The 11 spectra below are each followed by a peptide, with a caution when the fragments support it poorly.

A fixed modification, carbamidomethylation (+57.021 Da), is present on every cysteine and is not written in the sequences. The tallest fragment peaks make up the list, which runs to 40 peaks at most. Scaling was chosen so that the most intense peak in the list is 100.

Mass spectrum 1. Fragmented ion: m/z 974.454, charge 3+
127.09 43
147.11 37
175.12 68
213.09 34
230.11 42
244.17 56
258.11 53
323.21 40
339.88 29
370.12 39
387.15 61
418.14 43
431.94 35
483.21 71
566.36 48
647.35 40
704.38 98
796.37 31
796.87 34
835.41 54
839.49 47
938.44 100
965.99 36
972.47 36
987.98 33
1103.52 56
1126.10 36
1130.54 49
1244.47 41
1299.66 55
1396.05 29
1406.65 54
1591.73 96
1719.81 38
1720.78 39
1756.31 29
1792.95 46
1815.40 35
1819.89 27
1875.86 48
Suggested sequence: QEELESTEVGVQGGAFEGTHMGPFVER selected as M+1 [fairly confident]
Peak assignments:
175.12	y(1) +R
647.35	y(5)
704.38	y(6) +G
835.41	y(7) +M
972.47	y(8) +H
1130.54	y(10) +GT
1406.65	y(12) +FE
1591.73	y(15) +GGA
796.37	y(15)++
938.44	y(18)++ +GVQ
987.98	y(19)++ +V
258.11	b(2) +QE
387.15	b(3) +E
370.12	b(3)-NH3
483.21	b(4)-NH3
230.11	a(2)
796.87	y(15)++ 13C

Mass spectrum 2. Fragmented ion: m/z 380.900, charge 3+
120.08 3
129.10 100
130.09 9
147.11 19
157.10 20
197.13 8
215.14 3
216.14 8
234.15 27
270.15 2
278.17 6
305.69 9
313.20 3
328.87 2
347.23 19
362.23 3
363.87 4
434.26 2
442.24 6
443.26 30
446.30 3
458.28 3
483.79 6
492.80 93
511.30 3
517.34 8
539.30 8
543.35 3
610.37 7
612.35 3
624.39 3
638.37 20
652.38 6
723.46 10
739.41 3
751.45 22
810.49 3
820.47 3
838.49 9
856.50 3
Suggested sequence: GVVGREPVLSK [confident]
Peak assignments:
147.11	y(1) +K
234.15	y(2) +S
347.23	y(3) +L
446.30	y(4) +V
543.35	y(5) +P
443.26	y(8)++ +GRE
492.80	y(9)++ +V
328.87	y(9)+++
157.10	b(2) +GV
130.09	y(1)-NH3
216.14	y(2)-H2O
215.14	y(4)-NH3++
810.49	y(7)-H2O
434.26	y(8)-H2O++
483.79	y(9)-H2O++
129.10	a(2)
197.13	PV internal
313.20	VGR internal
442.24	VGRE internal

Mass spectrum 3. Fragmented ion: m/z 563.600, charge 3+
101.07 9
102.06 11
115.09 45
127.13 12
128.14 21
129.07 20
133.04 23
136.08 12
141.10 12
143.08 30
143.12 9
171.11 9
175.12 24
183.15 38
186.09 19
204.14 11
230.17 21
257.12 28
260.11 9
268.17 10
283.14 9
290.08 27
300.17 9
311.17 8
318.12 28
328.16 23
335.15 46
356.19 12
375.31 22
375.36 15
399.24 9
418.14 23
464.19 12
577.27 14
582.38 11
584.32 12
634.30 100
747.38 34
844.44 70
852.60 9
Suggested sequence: AAGGAVCEQPLGLECR selected as M+1 [fairly confident]; alternatively AAGGAVCEQ[Deamidated]PLGLECR [doubtful]
Peak assignments (first sequence):
175.12	y(1) +R
335.15	y(2) +C
464.19	y(3) +E
577.27	y(4) +L
634.30	y(5) +G
747.38	y(6) +L
844.44	y(7) +P
143.08	b(2) +AA
257.12	b(4) +GG
328.16	b(5) +A
318.12	y(2)-NH3
115.09	a(2)
300.17	a(5)
129.07	AG internal
143.12	AV-CO internal
171.11	AV internal
186.09	AGG internal
260.11	VC internal
268.17	PLG internal
290.08	CE internal
418.14	CEQ internal
101.07	imm Q
102.06	imm E
133.04	imm C(cam)

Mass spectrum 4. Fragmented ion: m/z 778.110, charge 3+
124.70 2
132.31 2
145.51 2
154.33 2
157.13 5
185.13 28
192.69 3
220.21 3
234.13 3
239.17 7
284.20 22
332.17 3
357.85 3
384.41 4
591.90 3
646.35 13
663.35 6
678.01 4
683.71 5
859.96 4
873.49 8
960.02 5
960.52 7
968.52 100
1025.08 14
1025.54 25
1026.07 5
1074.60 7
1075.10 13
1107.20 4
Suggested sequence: LAVLPYELRFKEPLPEYVR [fairly confident]
Peak assignments:
663.35	y(5)
332.17	y(5)++
873.49	y(7) +PL
968.52	y(15)++
1025.08	y(16)++ +L
683.71	y(16)+++
1074.60	y(17)++ +V
185.13	b(2) +LA
284.20	b(3) +V
960.02	y(15)-NH3++
157.13	a(2)
960.52	y(15)-NH3++ 13C

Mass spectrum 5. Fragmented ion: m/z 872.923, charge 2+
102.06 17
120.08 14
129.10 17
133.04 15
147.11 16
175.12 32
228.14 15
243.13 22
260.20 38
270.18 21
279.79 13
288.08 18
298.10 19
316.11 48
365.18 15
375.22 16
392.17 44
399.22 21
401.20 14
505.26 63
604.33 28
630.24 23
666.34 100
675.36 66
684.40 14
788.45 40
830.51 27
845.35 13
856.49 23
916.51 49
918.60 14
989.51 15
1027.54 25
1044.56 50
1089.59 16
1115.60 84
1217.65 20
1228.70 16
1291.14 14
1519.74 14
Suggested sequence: DGDN[Deamidated]NLAQQLAVLCGR [tentative]; alternatively DGDNN[Deamidated]LAQQLAVLCGR [tentative]
Peak assignments (first sequence):
175.12	y(1) +R
392.17	y(3) +CG
505.26	y(4) +L
604.33	y(5) +V
675.36	y(6) +A
788.45	y(7) +L
916.51	y(8) +Q
1044.56	y(9) +Q
1115.60	y(10) +A
288.08	b(3) +DGD
630.24	b(6) +N[Deamidated]NL
1027.54	y(9)-NH3
228.14	NL internal
133.04	imm C(cam)

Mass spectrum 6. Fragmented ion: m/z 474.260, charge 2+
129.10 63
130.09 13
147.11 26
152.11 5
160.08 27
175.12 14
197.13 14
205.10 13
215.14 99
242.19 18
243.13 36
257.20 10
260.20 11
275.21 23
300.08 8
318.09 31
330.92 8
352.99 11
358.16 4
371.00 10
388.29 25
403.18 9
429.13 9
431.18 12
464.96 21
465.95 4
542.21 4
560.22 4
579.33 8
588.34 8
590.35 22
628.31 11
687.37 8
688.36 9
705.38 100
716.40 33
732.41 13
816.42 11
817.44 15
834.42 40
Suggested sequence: LEDSN[Deamidated]KLK [fairly confident]
Peak assignments:
147.11	y(1) +K
260.20	y(2) +L
388.29	y(3) +K
590.35	y(5) +SN[Deamidated]
705.38	y(6) +D
834.42	y(7) +E
243.13	b(2) +LE
358.16	b(3) +D
560.22	b(5) +SN[Deamidated]
129.10	y(1)-H2O
130.09	y(1)-NH3
242.19	y(2)-H2O
687.37	y(6)-H2O
816.42	y(7)-H2O
542.21	b(5)-H2O
215.14	a(2)
300.08	DSN[Deamidated]-H2O internal
318.09	DSN[Deamidated] internal

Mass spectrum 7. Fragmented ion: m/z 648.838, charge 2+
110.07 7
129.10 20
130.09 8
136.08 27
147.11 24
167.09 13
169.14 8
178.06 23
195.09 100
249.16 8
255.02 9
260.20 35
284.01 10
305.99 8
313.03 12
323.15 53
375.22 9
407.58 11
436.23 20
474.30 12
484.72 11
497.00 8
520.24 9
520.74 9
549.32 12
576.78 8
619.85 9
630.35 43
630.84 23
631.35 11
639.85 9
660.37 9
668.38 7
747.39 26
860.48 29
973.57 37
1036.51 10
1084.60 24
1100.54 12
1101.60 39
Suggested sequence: GHQLLSADVDIK selected as M+1 [fairly confident]
Peak assignments:
147.11	y(1) +K
260.20	y(2) +I
375.22	y(3) +D
474.30	y(4) +V
660.37	y(6) +AD
747.39	y(7) +S
860.48	y(8) +L
973.57	y(9) +L
619.85	y(11)++ +HQ
195.09	b(2) +GH
323.15	b(3) +Q
436.23	b(4) +L
549.32	b(5) +L
1036.51	b(10)
129.10	y(1)-H2O
130.09	y(1)-NH3
1084.60	y(10)-NH3
167.09	a(2)
639.85	prec-NH3++
110.07	imm H

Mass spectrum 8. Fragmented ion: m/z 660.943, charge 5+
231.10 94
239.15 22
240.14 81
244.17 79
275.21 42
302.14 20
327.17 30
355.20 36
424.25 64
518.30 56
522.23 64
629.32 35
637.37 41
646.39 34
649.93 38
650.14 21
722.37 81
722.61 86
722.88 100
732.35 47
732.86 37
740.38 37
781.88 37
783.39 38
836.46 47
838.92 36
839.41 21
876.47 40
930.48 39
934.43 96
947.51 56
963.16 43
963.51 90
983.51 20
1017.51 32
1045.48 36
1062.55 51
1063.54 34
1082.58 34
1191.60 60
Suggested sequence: ITEAPASEKEIVEVKEENIEDATEKGGEKK [fairly confident]
Peak assignments:
275.21	y(2) +KK
518.30	y(5) +GGE
646.39	y(6) +K
876.47	y(8) +TE
947.51	y(9) +A
1062.55	y(10) +D
1191.60	y(11) +E
930.48	y(25)+++
740.38	b(14)-NH3++
240.14	APA internal
302.14	TEA internal
327.17	APAS internal

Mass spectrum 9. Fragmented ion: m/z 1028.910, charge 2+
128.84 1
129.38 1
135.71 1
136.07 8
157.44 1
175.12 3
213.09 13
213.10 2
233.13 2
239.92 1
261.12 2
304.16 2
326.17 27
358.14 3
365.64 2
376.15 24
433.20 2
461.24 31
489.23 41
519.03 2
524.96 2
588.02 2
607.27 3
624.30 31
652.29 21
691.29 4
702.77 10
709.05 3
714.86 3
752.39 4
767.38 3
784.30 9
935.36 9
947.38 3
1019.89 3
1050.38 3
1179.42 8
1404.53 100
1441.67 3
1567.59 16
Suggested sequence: YPDLYPQEDEDEEEER selected as M+1 [fairly confident]
Peak assignments:
175.12	y(1) +R
304.16	y(2) +E
433.20	y(3) +E
691.29	y(5) +EE
935.36	y(7) +ED
1050.38	y(8) +D
1179.42	y(9) +E
1404.53	y(11) +PQ
702.77	y(11)++
1567.59	y(12) +Y
784.30	y(12)++
261.12	b(2) +YP
376.15	b(3) +D
489.23	b(4) +L
652.29	b(5) +Y
358.14	b(3)-H2O
233.13	a(2)
461.24	a(4)
624.30	a(5)
1019.89	prec-NH3++
213.09	PD internal
326.17	PDL internal
136.07	imm Y

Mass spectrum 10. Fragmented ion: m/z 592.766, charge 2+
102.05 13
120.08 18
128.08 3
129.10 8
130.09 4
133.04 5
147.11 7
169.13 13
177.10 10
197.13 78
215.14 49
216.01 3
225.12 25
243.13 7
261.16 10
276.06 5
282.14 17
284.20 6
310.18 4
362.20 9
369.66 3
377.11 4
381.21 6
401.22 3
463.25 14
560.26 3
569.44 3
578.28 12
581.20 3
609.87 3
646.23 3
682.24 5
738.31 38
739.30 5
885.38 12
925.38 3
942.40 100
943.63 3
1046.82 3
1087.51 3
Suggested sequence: [Acetyl]-SLGFCDTTNK [confident]
Peak assignments:
147.11	y(1) +K
261.16	y(2) +N
362.20	y(3) +T
463.25	y(4) +T
578.28	y(5) +D
738.31	y(6) +C
369.66	y(6)++
885.38	y(7) +F
942.40	y(8) +G
243.13	b(2) +[Acetyl]-SL
129.10	y(1)-H2O
130.09	y(1)-NH3
560.26	y(5)-H2O
925.38	y(8)-NH3
225.12	b(2)-H2O
282.14	b(3)-H2O
102.05	a(1)
215.14	a(2)
276.06	CD internal
377.11	CDT internal
120.08	imm F
133.04	imm C(cam)

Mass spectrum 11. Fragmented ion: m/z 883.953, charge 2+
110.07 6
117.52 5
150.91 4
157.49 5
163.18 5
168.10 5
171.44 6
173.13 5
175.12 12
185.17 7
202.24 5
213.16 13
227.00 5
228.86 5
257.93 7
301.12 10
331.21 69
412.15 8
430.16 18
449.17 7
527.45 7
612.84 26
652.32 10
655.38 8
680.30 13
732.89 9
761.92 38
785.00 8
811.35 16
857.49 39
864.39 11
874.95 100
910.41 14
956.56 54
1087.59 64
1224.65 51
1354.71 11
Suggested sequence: EN[Deamidated]GQLHMVNLALDGVR [confident]
Peak assignments:
175.12	y(1) +R
331.21	y(3) +GV
857.49	y(8)
956.56	y(9) +V
1087.59	y(10) +M
1224.65	y(11) +H
612.84	y(11)++
761.92	y(14)++ +GQL
430.16	b(4)
680.30	b(6) +LH
811.35	b(7) +M
910.41	b(8) +V
412.15	b(4)-H2O
874.95	prec-H2O++
301.12	N[Deamidated]GQ internal
110.07	imm H

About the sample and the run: Sample source (organism): Homo sapiens. Protease used: trypsin. The fragmentation method was HCD.